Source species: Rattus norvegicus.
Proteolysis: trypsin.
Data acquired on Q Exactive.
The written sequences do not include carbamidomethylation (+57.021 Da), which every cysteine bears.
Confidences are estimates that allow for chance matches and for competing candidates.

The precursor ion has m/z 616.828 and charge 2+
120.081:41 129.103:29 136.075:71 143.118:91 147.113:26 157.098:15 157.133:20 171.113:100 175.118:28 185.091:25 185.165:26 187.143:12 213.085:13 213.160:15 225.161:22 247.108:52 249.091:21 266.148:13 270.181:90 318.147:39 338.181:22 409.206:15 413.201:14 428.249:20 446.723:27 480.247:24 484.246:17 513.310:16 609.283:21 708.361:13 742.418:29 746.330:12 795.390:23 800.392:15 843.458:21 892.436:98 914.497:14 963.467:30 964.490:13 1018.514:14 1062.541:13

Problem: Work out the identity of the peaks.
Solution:
* 147.113 = y1
* 409.206 = y3
* 480.247 = y4
* 609.283 = y5
* 708.361 = y6
* 795.390 = y7
* 892.436 = y8
* 446.723 = y8++
* 963.467 = y9
* 1062.541 = y10
* 171.113 = b2
* 270.181 = b3
* 129.103 = y1-H2O
* 143.118 = a2
* 157.098 = internal PS-CO
* 185.091 = internal PS
* 185.165 = internal IV-CO
* 213.160 = internal IV
* 413.201 = internal PSVE
* 120.081 = F immonium

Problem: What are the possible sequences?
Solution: {"GIVAPSVEAFDK": "near certain"}